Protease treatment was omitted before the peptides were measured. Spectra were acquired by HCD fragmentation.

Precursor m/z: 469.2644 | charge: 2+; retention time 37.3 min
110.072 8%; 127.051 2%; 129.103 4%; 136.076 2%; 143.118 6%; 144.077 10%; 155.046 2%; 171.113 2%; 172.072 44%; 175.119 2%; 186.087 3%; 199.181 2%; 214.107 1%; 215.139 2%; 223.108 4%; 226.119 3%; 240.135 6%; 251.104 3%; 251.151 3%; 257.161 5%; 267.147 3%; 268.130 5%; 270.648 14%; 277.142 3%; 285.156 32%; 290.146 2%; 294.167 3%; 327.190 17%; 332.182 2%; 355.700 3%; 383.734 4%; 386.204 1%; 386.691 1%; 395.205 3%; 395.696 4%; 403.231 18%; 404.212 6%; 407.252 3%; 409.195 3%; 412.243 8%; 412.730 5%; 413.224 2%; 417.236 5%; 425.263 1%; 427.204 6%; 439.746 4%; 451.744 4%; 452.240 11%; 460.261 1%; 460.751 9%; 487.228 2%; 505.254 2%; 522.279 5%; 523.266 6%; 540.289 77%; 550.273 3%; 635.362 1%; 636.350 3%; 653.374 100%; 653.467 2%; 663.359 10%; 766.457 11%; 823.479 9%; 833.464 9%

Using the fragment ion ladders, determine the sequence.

The precursor is at m/z 469.2644, its charge is 2+, and its neutral mass is 936.514 Da.

From a start of water plus a proton (19.018), the y ions read from the C-terminal end:
y 403.231: +384.213 = a gap, not read here
y 540.289: +137.058 = H
y 653.374: +113.085 = L/I
y 766.457: +113.083 = L/I
y 823.479: +57.022 = G
From the final y ion to the whole peptide (MH+): 114.04 = N

Here is the b series, read from the N-terminus and starting from a proton (1.007):
b2 172.072: +171.065 = a gap that fits G + N (order open)
b3 285.156: +113.084 = L/I

Partial sequence: NGLLH[384.213]. L stands for leucine or isoleucine, which have the same mass.

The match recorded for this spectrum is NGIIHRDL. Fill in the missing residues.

RDL accounts for the 384.213 gap (calc. 384.212).
Whole peptide: calculated 936.514 Da, measured 936.514.

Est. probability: 0.99
Peak identities: [(653.37, "y5"), (540.29, "y4"), (172.07, "b2"), (285.16, "b3"), (403.23, "y3"), (327.19, "y5^2"), (270.65, "y4^2"), (766.46, "y6"), (144.08, "a2"), (823.48, "y7"), (460.75, "precursor-NH3^2"), (412.24, "y7^2"), (110.07, "imm. H"), (523.27, "y4-NH3"), (143.12, "int(GI-CO)"), (268.13, "b3-NH3"), (257.16, "a3"), (522.28, "y4-H2O"), (383.73, "y6^2"), (636.35, "y5-NH3"), (294.17, "int(HR)"), (251.15, "int(IH)"), (395.21, "b7-NH3^2"), (409.20, "int(HRD)"), (407.25, "int(IHR)"), (267.15, "b3-H2O"), (171.11, "int(GI)"), (155.05, "b2-NH3"), (386.20, "y3-NH3"), (460.26, "precursor-H2O^2"), (635.36, "y5-H2O")]